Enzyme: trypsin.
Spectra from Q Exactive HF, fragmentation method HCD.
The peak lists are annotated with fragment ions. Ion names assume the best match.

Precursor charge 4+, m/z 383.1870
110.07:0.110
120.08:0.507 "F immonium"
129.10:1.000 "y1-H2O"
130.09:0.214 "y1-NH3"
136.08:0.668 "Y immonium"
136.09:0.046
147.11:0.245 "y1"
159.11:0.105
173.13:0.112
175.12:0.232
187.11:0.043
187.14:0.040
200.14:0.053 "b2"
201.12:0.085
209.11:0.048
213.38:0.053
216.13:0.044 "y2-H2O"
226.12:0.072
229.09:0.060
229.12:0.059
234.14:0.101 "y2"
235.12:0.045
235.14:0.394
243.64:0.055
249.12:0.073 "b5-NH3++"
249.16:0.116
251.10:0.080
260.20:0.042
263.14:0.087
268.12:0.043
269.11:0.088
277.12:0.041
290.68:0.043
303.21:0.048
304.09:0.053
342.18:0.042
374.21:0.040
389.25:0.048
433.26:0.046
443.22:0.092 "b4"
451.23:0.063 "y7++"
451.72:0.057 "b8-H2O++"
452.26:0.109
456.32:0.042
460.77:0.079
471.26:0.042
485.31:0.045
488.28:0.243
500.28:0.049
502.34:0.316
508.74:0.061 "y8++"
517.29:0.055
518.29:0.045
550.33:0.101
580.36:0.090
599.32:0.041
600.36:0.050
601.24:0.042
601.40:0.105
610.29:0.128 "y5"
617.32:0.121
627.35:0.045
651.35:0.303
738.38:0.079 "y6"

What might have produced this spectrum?
AKQDADYKDNFSK [0.99]

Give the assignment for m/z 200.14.
The peak at m/z 200.14 belongs to b2, i.e. the first 2 residues (AK), charge 1+.

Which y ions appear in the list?
y1, y2, y5, y6, y7 and y8.

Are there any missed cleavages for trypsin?
The sequence shows 2: after K2 and K8.